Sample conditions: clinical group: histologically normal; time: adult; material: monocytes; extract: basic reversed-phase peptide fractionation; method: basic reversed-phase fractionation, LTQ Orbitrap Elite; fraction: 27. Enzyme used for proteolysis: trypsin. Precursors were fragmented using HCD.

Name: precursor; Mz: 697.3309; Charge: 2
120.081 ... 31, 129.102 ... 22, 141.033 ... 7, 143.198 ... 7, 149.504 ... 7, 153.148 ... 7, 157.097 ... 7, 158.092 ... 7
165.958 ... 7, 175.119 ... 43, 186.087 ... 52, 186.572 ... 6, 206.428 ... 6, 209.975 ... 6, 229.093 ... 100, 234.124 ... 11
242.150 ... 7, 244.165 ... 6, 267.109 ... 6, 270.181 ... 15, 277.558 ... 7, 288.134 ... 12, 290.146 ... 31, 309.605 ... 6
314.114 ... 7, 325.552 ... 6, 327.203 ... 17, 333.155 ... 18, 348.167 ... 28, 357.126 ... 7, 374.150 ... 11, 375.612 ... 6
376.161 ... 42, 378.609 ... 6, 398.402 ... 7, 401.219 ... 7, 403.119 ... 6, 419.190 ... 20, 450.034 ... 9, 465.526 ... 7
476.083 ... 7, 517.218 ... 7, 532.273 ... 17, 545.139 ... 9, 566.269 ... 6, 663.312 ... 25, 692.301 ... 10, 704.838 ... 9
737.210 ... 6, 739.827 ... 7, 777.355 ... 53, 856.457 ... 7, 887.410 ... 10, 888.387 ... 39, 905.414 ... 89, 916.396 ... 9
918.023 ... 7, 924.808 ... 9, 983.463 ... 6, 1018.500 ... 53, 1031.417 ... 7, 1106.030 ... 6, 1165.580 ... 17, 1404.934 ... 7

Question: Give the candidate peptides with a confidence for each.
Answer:
- (+43.01)-ANFLQNMIEDR, 0.99

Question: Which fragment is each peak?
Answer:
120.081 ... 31 [imm F], 129.102 ... 22 [?], 141.033 ... 7 [?], 143.198 ... 7 [?], 149.504 ... 7 [?], 153.148 ... 7 [?], 157.097 ... 7 [?], 158.092 ... 7 [y1-NH3]
165.958 ... 7 [?], 175.119 ... 43 [y1], 186.087 ... 52 [?], 186.572 ... 6 [?], 206.428 ... 6 [?], 209.975 ... 6 [?], 229.093 ... 100 [b2], 234.124 ... 11 [?]
242.150 ... 7 [LQ internal], 244.165 ... 6 [?], 267.109 ... 6 [?], 270.181 ... 15 [?], 277.558 ... 7 [?], 288.134 ... 12 [?], 290.146 ... 31 [y2], 309.605 ... 6 [?]
314.114 ... 7 [?], 325.552 ... 6 [?], 327.203 ... 17 [?], 333.155 ... 18 [?], 348.167 ... 28 [a3], 357.126 ... 7 [?], 374.150 ... 11 [QNM internal], 375.612 ... 6 [?]
376.161 ... 42 [b3], 378.609 ... 6 [?], 398.402 ... 7 [?], 401.219 ... 7 [?], 403.119 ... 6 [?], 419.190 ... 20 [y3], 450.034 ... 9 [?], 465.526 ... 7 [?]
476.083 ... 7 [?], 517.218 ... 7 [?], 532.273 ... 17 [y4], 545.139 ... 9 [?], 566.269 ... 6 [?], 663.312 ... 25 [y5], 692.301 ... 10 [?], 704.838 ... 9 [?]
737.210 ... 6 [?], 739.827 ... 7 [?], 777.355 ... 53 [y6], 856.457 ... 7 [?], 887.410 ... 10 [y7-H2O], 888.387 ... 39 [y7-NH3], 905.414 ... 89 [y7], 916.396 ... 9 [?]
918.023 ... 7 [?], 924.808 ... 9 [?], 983.463 ... 6 [?], 1018.500 ... 53 [y8], 1031.417 ... 7 [?], 1106.030 ... 6 [?], 1165.580 ... 17 [y9], 1404.934 ... 7 [?]

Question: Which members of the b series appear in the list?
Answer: b2 and b3.

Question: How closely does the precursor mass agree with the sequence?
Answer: The error is +1.2 ppm relative to the theoretical m/z of 697.3301.

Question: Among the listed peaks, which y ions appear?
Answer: y1, y2, y3, y4, y5, y6, y7, y8 and y9.